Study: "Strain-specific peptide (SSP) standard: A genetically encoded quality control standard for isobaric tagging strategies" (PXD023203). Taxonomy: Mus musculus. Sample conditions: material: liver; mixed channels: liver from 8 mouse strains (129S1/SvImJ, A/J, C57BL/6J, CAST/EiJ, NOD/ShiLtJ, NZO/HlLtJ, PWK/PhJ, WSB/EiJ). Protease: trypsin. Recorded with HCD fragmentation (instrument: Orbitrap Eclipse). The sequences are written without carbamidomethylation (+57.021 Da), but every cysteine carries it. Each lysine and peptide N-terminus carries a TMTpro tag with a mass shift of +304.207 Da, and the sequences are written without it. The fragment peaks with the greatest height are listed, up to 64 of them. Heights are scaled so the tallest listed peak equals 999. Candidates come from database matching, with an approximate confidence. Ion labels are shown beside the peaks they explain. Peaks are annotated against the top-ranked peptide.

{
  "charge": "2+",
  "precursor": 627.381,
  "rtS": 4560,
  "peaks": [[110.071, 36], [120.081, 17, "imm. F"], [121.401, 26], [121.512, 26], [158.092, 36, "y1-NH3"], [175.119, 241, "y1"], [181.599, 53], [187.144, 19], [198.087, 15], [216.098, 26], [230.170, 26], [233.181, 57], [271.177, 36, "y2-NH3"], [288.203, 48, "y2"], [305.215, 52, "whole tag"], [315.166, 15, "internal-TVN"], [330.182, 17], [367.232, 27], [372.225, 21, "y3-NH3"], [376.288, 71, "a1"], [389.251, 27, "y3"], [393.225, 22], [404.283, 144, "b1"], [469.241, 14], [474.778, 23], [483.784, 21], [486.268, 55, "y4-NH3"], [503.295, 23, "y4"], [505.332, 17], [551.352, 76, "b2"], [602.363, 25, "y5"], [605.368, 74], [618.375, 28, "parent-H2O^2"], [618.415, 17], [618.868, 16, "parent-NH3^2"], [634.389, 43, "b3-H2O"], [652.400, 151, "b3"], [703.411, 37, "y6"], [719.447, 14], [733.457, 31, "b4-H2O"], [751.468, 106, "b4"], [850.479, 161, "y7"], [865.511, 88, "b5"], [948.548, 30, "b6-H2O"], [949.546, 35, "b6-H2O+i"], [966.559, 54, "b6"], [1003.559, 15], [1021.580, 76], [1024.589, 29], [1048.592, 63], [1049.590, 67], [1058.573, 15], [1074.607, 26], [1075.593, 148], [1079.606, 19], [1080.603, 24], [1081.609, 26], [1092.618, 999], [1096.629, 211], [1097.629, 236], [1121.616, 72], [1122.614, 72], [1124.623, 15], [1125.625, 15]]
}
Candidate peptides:
- VFTVNTLR | confident
Modified residues: only the fixed ones; Chemical formula: C51[13C]7H97N13[15N]2O15; Matched intensity: 39%; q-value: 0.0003; Residues whose order the peaks leave open: none